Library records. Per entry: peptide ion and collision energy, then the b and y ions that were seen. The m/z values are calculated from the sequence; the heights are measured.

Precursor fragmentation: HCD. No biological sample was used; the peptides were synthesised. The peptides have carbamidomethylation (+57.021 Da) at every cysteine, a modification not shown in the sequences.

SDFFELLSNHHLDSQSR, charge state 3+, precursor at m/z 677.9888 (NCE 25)
{175.119, 11} <y1>
{203.066, 192} <b2>
{262.151, 7} <y2>
{350.135, 416} <b3>
{390.210, 26} <y3>
{421.709, 33} <y7²⁺>
{477.242, 98} <y4>
{490.239, 62} <y8²⁺>
{497.203, 86} <b4>
{547.260, 101} <y9²⁺>
{590.776, 626} <y10²⁺>
{592.269, 88} <y5>
{626.246, 123} <b5>
{647.318, 653} <y11²⁺>
{664.307, 22} <b11²⁺>
{703.860, 756} <y12²⁺>
{705.353, 116} <y6>
{720.849, 18} <b12²⁺>
{739.330, 91} <b6>
{768.382, 999} <y13²⁺>
{778.362, 14} <b13²⁺>
{841.916, 945} <y14²⁺>
{842.411, 824} <y7>
{852.414, 32} <b7>
{885.908, 5} <b15²⁺>
{915.450, 317} <y15²⁺>
{929.424, 4} <b16²⁺>
{972.964, 29} <y16²⁺>
{979.470, 21} <y8>
{1093.513, 9} <y9>
{1180.545, 17} <y10>
{1293.629, 5} <y11>
{1327.607, 4} <b11>

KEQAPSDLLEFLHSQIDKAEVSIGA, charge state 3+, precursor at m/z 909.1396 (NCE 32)
{147.076, 342} <y2>
{258.145, 437} <b2>
{260.160, 437} <y3>
{347.193, 172} <y4>
{378.680, 55} <b7²⁺>
{386.203, 401} <b3>
{435.222, 115} <b8²⁺>
{446.261, 76} <y5>
{457.241, 958} <b4>
{491.764, 164} <b9²⁺>
{554.293, 39} <b5>
{556.285, 189} <b10²⁺>
{629.819, 112} <b11²⁺>
{641.325, 52} <b6>
{646.341, 35} <y7>
{677.852, 152} <y13²⁺>
{686.361, 48} <b12²⁺>
{754.891, 314} <b13²⁺>
{756.352, 470} <b7>
{774.436, 158} <y8>
{798.407, 220} <b14²⁺>
{807.928, 54} <y15²⁺>
{862.436, 471} <b15²⁺>
{869.436, 356} <b8>
{872.449, 86} <y16²⁺>
{889.463, 108} <y9>
{918.978, 556} <b16²⁺>
{976.492, 999} <b17²⁺>
{982.520, 205} <b9>
{1002.547, 63} <y10>
{1040.539, 141} <b18²⁺>
{1076.058, 121} <b19²⁺>
{1111.563, 363} <b10>
{1130.605, 73} <y11>
{1135.089, 107} <y21²⁺>
{1140.579, 253} <b20²⁺>
{1170.608, 70} <y22²⁺>
{1190.113, 141} <b21²⁺>
{1217.637, 106} <y12>
{1233.629, 66} <b22²⁺>
{1234.637, 92} <y23²⁺>
{1258.631, 164} <b11>
{1354.696, 80} <y13>
{1371.715, 160} <b12>

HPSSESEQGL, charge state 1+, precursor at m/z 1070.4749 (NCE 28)
{235.119, 453} <b2>
{317.182, 139} <y3>
{322.151, 56} <b3>
{409.183, 26} <b4>
{533.257, 84} <y5>
{538.226, 94} <b5>
{625.258, 47} <b6>
{662.299, 29} <y6>
{749.331, 80} <y7>
{754.300, 180} <b7>
{836.363, 430} <y8>
{882.359, 262} <b8>
{933.416, 999} <y9>
{939.380, 119} <b9>

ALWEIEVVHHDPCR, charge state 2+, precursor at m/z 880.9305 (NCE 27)
{175.119, 123} <y1>
{371.208, 49} <b3>
{432.202, 999} <y3>
{500.250, 173} <b4>
{547.229, 135} <y4>
{574.767, 30} <y9²⁺>
{631.309, 142} <y10²⁺>
{684.288, 237} <y5>
{695.830, 35} <y11²⁺>
{742.377, 113} <b6>
{788.870, 300} <y12²⁺>
{821.347, 390} <y6>
{841.445, 131} <b7>
{920.416, 262} <y7>
{940.514, 46} <b8>
{1019.484, 148} <y8>
{1077.573, 104} <b9>
{1148.527, 162} <y9>
{1214.632, 38} <b10>
{1261.611, 53} <y10>
{1329.659, 399} <b11>

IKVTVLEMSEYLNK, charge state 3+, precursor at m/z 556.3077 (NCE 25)
{147.113, 96} <y1>
{242.186, 70} <b2>
{261.156, 196} <y2>
{269.155, 15} <y4²⁺>
{271.189, 13} <b5²⁺>
{327.731, 69} <b6²⁺>
{333.676, 7} <y5²⁺>
{341.255, 31} <b3>
{374.240, 153} <y3>
{377.193, 122} <y6²⁺>
{392.252, 159} <b7²⁺>
{442.302, 37} <b4>
{442.713, 231} <y7²⁺>
{457.773, 32} <b8²⁺>
{501.289, 28} <b9²⁺>
{507.234, 27} <y8²⁺>
{537.303, 364} <y4>
{541.371, 324} <b5>
{563.776, 33} <y9²⁺>
{565.810, 12} <b10²⁺>
{613.310, 16} <y10²⁺>
{647.342, 11} <b11²⁺>
{654.455, 229} <b6>
{666.346, 312} <y5>
{703.884, 6} <b12²⁺>
{713.368, 21} <y12²⁺>
{753.378, 999} <y6>
{777.416, 44} <y13²⁺>
{783.497, 548} <b7>
{884.418, 510} <y7>
{914.538, 95} <b8>
{1001.570, 12} <b9>
{1013.461, 215} <y8>
{1126.545, 28} <y9>
{1130.613, 21} <b10>
{1293.676, 14} <b11>

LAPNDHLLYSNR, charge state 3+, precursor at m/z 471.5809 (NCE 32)
{175.119, 528} <y1>
{185.128, 780} <b2>
{270.132, 12} <y4²⁺>
{324.659, 11} <b6²⁺>
{376.194, 192} <y3>
{451.746, 123} <y7²⁺>
{509.259, 49} <y8²⁺>
{539.257, 539} <y4>
{566.281, 282} <y9²⁺>
{614.807, 999} <y10²⁺>
{648.310, 48} <b6>
{650.326, 194} <y11²⁺>
{652.341, 484} <y5>
{761.394, 32} <b7>
{765.425, 267} <y6>
{902.484, 123} <y7>
{1017.511, 103} <y8>
{1131.554, 61} <y9>

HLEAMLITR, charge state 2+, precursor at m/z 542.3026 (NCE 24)
{175.119, 51} <y1>
{251.150, 999} <b2>
{276.167, 29} <y2>
{380.193, 100} <b3>
{389.251, 29} <y3>
{404.723, 5} <b7²⁺>
{451.230, 55} <b4>
{455.247, 5} <b8²⁺>
{473.773, 20} <y8²⁺>
{502.335, 45} <y4>
{582.270, 34} <b5>
{633.375, 76} <y5>
{695.354, 32} <b6>
{704.412, 199} <y6>
{808.439, 21} <b7>
{833.455, 910} <y7>
{909.486, 10} <b8>
{946.539, 323} <y8>

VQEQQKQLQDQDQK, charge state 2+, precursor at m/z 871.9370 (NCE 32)
{147.113, 152} <y1>
{228.134, 999} <b2>
{275.171, 974} <y2>
{357.177, 379} <b3>
{390.198, 322} <y3>
{485.235, 435} <b4>
{518.257, 723} <y4>
{613.294, 356} <b5>
{613.312, 356} <b10²⁺>
{633.284, 725} <y5>
{693.852, 286} <y11²⁺>
{741.389, 283} <b6>
{758.374, 631} <y12²⁺>
{761.342, 491} <y6>
{822.403, 352} <y13²⁺>
{869.448, 556} <b7>
{874.427, 756} <y7>
{982.532, 397} <b8>
{1002.485, 593} <y8>
{1110.590, 173} <b9>
{1130.580, 636} <y9>
{1225.617, 522} <b10>
{1258.639, 336} <y10>
{1468.703, 270} <b12>
{1515.740, 102} <y12>

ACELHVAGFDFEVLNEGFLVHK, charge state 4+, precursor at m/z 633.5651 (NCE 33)
{147.113, 311} <y1>
{215.136, 211} <y5³⁺>
{232.075, 291} <b2>
{284.172, 626} <y2>
{355.668, 128} <b6²⁺>
{383.240, 183} <y3>
{472.253, 237} <y8²⁺>
{496.324, 265} <y4>
{528.795, 143} <y9²⁺>
{550.745, 553} <b10²⁺>
{611.261, 283} <b5>
{624.279, 170} <b11²⁺>
{643.393, 142} <y5>
{688.801, 190} <b12²⁺>
{700.414, 599} <y6>
{710.329, 219} <b6>
{716.385, 184} <y12²⁺>
{781.366, 292} <b7>
{829.457, 522} <y7>
{838.388, 203} <b8>
{943.500, 999} <y8>
{985.456, 248} <b9>
{1056.584, 415} <y9>
{1100.483, 567} <b10>
{1376.594, 155} <b12>

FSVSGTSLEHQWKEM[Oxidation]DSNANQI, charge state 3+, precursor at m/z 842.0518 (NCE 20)
{235.108, 999} <b2>
{260.160, 465} <y2>
{334.176, 180} <b3>
{374.203, 334} <y3>
{421.208, 292} <b4>
{740.330, 215} <y12²⁺>
{761.342, 570} <y7>
{973.439, 225} <y16²⁺>
{1023.963, 230} <y17²⁺>
{1040.458, 171} <b18²⁺>
{1052.474, 340} <y18²⁺>
{1095.990, 597} <y19²⁺>
{1145.524, 770} <y20²⁺>
{1189.040, 358} <y21²⁺>
{1197.027, 263} <b21²⁺>

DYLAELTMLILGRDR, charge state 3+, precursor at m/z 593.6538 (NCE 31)
{175.119, 124} <y1>
{279.098, 290} <b2>
{308.680, 9} <y5²⁺>
{392.182, 74} <b3>
{421.764, 11} <y7²⁺>
{463.219, 15} <b4>
{487.284, 22} <y8²⁺>
{537.808, 89} <y9²⁺>
{594.350, 320} <y10²⁺>
{658.871, 342} <y11²⁺>
{694.390, 999} <y12²⁺>
{750.932, 771} <y13²⁺>
{842.521, 13} <y7>

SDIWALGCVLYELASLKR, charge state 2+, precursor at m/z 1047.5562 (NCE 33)
{175.119, 197} <y1>
{303.214, 26} <y2>
{316.150, 124} <b3>
{502.230, 160} <b4>
{503.330, 61} <y4>
{573.267, 311} <b5>
{574.367, 105} <y5>
{686.351, 88} <b6>
{687.451, 115} <y6>
{704.884, 44} <y12²⁺>
{743.372, 55} <b7>
{761.427, 45} <y13²⁺>
{796.945, 59} <y14²⁺>
{816.494, 113} <y7>
{889.985, 69} <y15²⁺>
{979.557, 308} <y8>
{1092.641, 304} <y9>
{1191.710, 191} <y10>
{1351.740, 248} <y11>
{1408.762, 999} <y12>
{1521.846, 373} <y13>
{1592.883, 348} <y14>
{1778.962, 40} <y15>

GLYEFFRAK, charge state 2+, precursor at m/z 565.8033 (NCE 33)
{147.113, 40} <y1>
{171.113, 162} <b2>
{218.150, 37} <y2>
{261.163, 7} <y4²⁺>
{334.176, 135} <b3>
{334.698, 46} <y5²⁺>
{374.251, 102} <y3>
{399.219, 49} <y6²⁺>
{463.219, 49} <b4>
{480.751, 425} <y7²⁺>
{492.751, 4} <b8²⁺>
{521.319, 357} <y4>
{537.293, 51} <y8²⁺>
{610.287, 6} <b5>
{668.388, 999} <y5>
{797.430, 909} <y6>
{913.457, 32} <b7>
{960.494, 659} <y7>
{984.494, 14} <b8>